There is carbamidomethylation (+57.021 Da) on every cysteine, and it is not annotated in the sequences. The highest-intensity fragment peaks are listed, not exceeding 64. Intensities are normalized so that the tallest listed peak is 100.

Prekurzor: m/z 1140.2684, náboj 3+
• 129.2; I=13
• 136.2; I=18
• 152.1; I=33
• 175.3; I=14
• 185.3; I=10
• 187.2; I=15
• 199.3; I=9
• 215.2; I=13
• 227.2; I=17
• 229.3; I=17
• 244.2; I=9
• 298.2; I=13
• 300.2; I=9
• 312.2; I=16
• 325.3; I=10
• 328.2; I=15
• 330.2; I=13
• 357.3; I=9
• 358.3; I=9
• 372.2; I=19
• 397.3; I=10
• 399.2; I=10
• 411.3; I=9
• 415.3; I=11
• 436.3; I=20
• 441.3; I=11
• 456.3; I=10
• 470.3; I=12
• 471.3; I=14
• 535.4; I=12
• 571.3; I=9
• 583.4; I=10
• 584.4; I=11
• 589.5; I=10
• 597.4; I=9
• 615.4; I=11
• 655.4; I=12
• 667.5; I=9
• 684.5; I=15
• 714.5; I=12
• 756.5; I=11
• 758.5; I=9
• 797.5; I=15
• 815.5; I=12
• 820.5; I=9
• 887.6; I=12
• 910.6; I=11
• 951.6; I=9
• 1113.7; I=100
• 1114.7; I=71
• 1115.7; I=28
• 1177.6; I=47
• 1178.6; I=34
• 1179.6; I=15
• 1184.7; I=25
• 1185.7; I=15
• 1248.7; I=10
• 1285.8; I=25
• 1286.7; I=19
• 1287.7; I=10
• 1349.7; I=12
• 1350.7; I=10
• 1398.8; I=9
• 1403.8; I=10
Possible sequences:
1) LDVSTTESLLIDKAQQLTLTAPEMTALVGGM(ox)R - highly likely, 90%
Modified residues: oxidation on M31
Mass error: +2.9 ppm
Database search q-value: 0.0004
From protein: Catalase-peroxidase 1 (katG1, Q7A978)
Position in protein: 586-617
Neutral mass: 3417.783 Da
Assigned peaks: 1177.6 = y11 | 1178.6 = y11 isotope | 436.3 = y4 | 229.3 = b2 | 328.2 = b3 | 175.3 = y1 | 1349.7 = y13 | 535.4 = y5 | 815.5 = b8-H2O | 415.3 = b4 | 1248.7 = y12 | 589.5 = y11(2+) | 397.3 = b4-H2O | 820.5 = y8 | 1398.8 = b13-NH3 | 951.6 = y9 | 300.2 = a3

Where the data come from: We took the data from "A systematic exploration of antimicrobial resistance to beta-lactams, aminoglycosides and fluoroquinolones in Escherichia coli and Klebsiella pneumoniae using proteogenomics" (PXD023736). Sample organism: Escherichia coli. Sample conditions: material: cell pellet; medium: Mueller-Hinton II broth; time: overnight culture. The proteins had been digested by trypsin. Instrument: Orbitrap Fusion Lumos; fragmentation: HCD. The fragment scans are low resolution (about ±0.5 m/z).